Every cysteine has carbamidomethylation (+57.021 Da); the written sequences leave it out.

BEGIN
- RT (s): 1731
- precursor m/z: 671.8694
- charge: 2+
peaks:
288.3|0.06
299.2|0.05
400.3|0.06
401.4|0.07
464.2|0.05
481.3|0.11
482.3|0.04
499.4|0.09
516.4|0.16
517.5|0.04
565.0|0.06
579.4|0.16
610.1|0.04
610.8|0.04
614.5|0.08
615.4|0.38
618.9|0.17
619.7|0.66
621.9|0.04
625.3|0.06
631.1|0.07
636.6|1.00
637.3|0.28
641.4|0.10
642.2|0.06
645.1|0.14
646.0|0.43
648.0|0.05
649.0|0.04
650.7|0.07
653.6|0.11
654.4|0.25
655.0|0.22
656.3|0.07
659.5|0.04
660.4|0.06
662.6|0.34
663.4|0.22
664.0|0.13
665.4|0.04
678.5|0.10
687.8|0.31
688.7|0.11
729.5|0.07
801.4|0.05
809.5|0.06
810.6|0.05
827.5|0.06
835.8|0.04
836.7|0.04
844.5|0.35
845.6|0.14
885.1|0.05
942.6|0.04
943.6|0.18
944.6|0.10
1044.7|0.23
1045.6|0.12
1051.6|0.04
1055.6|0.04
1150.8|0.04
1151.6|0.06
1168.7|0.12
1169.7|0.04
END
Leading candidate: ANLTVDNVDLIR
Confidence: near certain
Modifications: none; Monoisotopic mass: 1341.7252 Da; Precursor error: -0.7 ppm; Intensity explained: 49%; Bonds covered: 11 of 11
Assigned peaks:
288.3: y2
299.2: b3
400.3: b4
401.4: y3
481.3: b5-H2O
499.4: b5
516.4: y4
517.5: y4 isotope
579.4: y10++
614.5: b6
615.4: y5
636.6: y11++
662.6: p-H2O++
729.5: y6
809.5: b8-H2O
844.5: y7
845.6: y7 isotope
942.6: b9
943.6: y8
944.6: y8 isotope
1044.7: y9
1045.6: y9 isotope
1055.6: b10
1150.8: b11-H2O
1151.6: b11-NH3
1168.7: b11
1169.7: b11 isotope

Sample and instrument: The material is from Eubacterium limosum. Protease for the digest: trypsin. These spectra were measured on Orbitrap Fusion. The fragment scans are low resolution (about ±0.5 m/z).